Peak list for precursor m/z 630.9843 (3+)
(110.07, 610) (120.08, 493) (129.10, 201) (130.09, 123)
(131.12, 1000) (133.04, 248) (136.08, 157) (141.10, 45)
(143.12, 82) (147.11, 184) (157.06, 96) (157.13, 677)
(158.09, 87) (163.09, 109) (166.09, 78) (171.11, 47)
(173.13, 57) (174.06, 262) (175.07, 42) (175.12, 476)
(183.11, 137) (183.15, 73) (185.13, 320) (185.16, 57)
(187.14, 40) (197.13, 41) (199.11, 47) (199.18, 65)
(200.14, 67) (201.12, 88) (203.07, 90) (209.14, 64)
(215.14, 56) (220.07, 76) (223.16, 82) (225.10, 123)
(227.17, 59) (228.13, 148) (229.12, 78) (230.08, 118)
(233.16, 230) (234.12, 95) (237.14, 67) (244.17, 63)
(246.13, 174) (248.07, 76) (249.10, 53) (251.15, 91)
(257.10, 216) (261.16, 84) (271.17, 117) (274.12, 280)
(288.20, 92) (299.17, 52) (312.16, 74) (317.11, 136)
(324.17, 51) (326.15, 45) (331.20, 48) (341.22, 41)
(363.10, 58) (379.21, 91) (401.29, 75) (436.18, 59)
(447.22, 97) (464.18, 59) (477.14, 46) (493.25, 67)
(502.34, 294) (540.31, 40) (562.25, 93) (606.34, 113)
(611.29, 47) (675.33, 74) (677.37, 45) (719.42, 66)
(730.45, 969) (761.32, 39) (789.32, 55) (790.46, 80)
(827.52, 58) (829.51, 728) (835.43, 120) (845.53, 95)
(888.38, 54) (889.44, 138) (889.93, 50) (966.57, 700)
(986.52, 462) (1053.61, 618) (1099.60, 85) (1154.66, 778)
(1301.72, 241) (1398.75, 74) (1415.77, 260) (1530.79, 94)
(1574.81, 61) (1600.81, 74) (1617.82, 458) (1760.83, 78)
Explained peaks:
730.45 → y(6)
1154.66 → y(10)
829.51 → y(7)
966.57 → y(8)
1053.61 → y(9)
110.07 → imm(H)
120.08 → imm(F)
175.12 → y(1)
1617.82 → y(14)
502.34 → y(4)
274.12 → b(2)
1415.77 → y(12)
133.04 → imm(C(cam))
1301.72 → y(11)
246.13 → a(2)
317.11 → internal SDN
225.10 → internal SH
230.08 → internal DN
271.17 → y(2)-NH3
1530.79 → y(13)
288.20 → y(2)
203.07 → internal SD
201.12 → internal VE-CO
158.09 → y(1)-NH3
1760.83 → y(15)-NH3
229.12 → internal VE
248.07 → internal C(cam)S
220.07 → internal C(cam)S-CO
401.29 → y(3)
1600.81 → y(14)-NH3
237.14 → internal HV
199.18 → internal LL-CO
209.14 → internal HV-CO
464.18 → internal SDNF
227.17 → internal LL
363.10 → internal C(cam)SD
215.14 → internal TL
324.17 → internal SHV
477.14 → internal C(cam)SDN
326.15 → internal TSH
175.07 → internal SD-CO
197.13 → internal TL-H2O
187.14 → internal TL-CO
What it could be:
1) LC(cam)SDNFTSHVVETLLR - 99%
Mods: carbamidomethylation on C2; Molecular formula: C81H131N23O27S; Monoisotopic mass: 1889.9305 Da; Neutral mass: 1889.931 Da; Order not fixed by the main ion series: L1-C2, V11-E12

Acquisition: The study covers Spodoptera frugiperda and Trichoplusia ni. The sample: strain: Sf21; material: cells; extract: tryptic peptides, high pH reversed-phase prefractionated; method: MaxQuant Andromeda peak list, HCD FTMS. Peptides were generated by digestion with trypsin. Note that fragments of known charge are reported as if singly charged.